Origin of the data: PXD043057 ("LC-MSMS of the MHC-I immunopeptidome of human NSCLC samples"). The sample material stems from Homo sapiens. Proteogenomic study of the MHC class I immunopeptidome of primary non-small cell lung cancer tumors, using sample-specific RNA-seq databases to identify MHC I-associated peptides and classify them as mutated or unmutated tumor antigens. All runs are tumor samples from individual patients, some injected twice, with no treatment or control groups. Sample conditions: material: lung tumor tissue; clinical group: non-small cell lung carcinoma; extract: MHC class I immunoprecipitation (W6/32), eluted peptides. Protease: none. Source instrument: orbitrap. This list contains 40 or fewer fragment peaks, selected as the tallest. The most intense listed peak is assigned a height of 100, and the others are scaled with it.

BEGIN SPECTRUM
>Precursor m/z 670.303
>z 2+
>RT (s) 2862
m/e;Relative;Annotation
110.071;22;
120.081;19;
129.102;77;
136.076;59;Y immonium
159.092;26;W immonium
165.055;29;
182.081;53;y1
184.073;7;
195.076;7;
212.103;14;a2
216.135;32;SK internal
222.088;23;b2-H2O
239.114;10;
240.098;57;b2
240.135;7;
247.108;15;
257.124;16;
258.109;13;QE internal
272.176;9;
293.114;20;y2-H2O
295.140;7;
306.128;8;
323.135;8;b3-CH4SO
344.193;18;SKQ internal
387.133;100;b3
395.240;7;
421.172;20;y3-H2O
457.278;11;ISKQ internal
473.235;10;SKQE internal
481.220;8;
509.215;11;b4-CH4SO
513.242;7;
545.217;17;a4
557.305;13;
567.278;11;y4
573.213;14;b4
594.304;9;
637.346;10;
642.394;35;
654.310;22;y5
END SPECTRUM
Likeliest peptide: [Gln->pyro-Glu]-QQM[Oxidation]WISKQEY (confidence 99%)
Formula: C60H86N14O19S; Monoisotopic mass: 1338.5914 Da; Share of listed intensity explained: 63%; Bond coverage: 6 of 9; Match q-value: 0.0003; Precursor neutral mass: 1338.591 Da; Order taken from the database: Q1-Q2, K7-E9